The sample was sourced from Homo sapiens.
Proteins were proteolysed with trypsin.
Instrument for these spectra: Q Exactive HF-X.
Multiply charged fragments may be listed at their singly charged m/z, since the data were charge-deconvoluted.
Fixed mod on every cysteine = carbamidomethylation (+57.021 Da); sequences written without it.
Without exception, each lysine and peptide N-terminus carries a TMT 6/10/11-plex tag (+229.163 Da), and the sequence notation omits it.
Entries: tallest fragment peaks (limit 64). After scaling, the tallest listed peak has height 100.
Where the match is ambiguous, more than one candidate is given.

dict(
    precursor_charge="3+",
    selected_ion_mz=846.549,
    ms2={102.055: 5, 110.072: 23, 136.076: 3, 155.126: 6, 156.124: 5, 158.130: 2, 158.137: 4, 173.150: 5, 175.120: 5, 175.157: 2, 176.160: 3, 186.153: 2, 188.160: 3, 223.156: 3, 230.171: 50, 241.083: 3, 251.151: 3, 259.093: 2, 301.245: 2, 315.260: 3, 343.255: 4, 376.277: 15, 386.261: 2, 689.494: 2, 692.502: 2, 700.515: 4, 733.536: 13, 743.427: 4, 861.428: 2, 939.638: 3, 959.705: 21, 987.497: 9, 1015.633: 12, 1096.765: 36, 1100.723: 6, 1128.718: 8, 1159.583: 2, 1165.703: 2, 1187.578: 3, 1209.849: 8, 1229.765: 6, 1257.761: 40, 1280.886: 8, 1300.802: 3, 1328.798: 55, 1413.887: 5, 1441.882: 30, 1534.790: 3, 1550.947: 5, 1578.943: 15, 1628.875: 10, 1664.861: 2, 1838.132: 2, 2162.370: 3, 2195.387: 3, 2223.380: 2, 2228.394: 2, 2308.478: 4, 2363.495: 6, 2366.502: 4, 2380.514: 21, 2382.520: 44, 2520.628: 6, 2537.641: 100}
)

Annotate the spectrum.
102.055 -> immonium E | 110.072 -> immonium H | 223.156 -> internal IH-CO | 230.171 -> cleaved tag | 251.151 -> internal IH | 315.260 -> a1 | 343.255 -> b1 | 376.277 -> y1 | 700.515 -> b2 | 733.536 -> y2 | 959.705 -> y4 | 1015.633 -> b6 | 1096.765 -> y5 | 1100.723 -> a7 | 1128.718 -> b7 | 1209.849 -> y6 | 1229.765 -> a8 | 1257.761 -> b8 | 1280.886 -> y7 | 1300.802 -> a9 | 1328.798 -> b9 | 1413.887 -> a10 | 1441.882 -> b10 | 1550.947 -> a11 | 1578.943 -> b11 | 1838.132 -> y13 | 2162.370 -> b14 | 2195.387 -> y14 | 2537.641 -> p

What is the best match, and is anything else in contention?
LKGSGNLEAIHIIKK
Chance of being right: 0.99